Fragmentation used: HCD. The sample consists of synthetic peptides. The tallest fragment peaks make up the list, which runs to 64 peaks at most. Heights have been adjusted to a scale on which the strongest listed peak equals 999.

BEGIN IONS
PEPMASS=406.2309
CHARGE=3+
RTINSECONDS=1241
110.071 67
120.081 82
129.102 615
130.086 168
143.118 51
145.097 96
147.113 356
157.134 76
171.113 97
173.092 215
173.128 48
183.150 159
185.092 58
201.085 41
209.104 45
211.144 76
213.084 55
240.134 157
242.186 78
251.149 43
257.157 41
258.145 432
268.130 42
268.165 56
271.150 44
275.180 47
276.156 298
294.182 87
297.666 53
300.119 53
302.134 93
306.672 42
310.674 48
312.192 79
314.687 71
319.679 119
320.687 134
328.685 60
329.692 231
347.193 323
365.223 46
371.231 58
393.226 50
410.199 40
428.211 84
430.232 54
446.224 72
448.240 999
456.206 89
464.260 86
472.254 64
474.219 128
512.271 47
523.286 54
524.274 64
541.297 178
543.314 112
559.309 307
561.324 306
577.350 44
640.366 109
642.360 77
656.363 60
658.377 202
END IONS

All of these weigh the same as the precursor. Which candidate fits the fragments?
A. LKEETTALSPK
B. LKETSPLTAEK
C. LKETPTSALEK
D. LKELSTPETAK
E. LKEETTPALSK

The answer is B.

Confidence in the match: confident
Fragment ions: 147.113 [y1]; 276.156 [y2]; 347.193 [y3]; 448.240 [y4]; 561.324 [y5]; 658.377 [y6]; 329.692 [y6 2+]; 242.186 [b2]; 371.231 [b3]; 559.309 [b5]; 656.363 [b6]; 328.685 [b6 2+]; 129.102 [y1-H2O]; 130.086 [y1-NH3]; 258.145 [y2-H2O]; 430.232 [y4-H2O]; 543.314 [y5-H2O]; 640.366 [y6-H2O]; 320.687 [y6-H2O 2+]; 541.297 [b5-H2O]; 271.150 [b5-H2O 2+]; 319.679 [b6-H2O 2+]; 145.097 [int. TA-CO]; 173.092 [int. TA]; 183.150 [int. PL-CO]; 185.092 [int. SP]; 201.085 [int. AE]; 211.144 [int. PL]; 294.182 [int. PLT-H2O]; 302.134 [int. TAE]; 312.192 [int. PLT]; 446.224 [int. KETS]; 512.271 [int. PLTAE]